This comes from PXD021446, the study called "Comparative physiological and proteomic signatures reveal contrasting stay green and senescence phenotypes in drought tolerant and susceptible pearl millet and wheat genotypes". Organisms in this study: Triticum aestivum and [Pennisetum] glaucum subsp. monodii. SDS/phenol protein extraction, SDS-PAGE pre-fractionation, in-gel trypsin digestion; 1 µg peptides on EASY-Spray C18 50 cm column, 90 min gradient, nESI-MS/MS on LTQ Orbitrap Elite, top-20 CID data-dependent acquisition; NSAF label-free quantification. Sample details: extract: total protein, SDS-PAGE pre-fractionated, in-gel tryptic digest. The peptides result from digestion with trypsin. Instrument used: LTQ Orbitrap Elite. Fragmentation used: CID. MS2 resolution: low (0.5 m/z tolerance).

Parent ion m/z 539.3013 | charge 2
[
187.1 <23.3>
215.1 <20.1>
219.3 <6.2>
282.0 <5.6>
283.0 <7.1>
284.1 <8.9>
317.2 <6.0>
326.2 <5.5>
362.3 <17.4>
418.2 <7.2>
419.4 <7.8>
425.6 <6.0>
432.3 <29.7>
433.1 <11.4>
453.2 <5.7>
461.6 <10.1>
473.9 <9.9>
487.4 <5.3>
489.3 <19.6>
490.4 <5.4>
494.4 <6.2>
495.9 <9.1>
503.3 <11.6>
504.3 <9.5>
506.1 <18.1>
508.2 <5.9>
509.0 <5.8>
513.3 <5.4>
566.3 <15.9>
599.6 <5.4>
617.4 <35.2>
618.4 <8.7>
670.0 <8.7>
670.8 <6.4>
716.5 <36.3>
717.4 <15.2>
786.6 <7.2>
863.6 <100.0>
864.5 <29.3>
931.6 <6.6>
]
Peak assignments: y4 at 418.2, y5 +A at 489.3, y6 +Q at 617.4, y7 +V at 716.5, y8 +F at 863.6, y8^2 at 432.3, b2 +TL at 215.1, b3 +F at 362.3, b9 at 931.6, y6-H2O at 599.6, a2 at 187.1, y5 M+1 at 490.4, y6 M+1 at 618.4, y7 M+1 at 717.4, y8 M+1 at 864.5
Best match: TLFVQADGVK [very strong]
Monoisotopic mass: 1076.5866 Da | Bond coverage: 6 of 9 | Precursor neutral mass: 1076.588 Da | Stretches of unproven order: T1-L2, D7-V9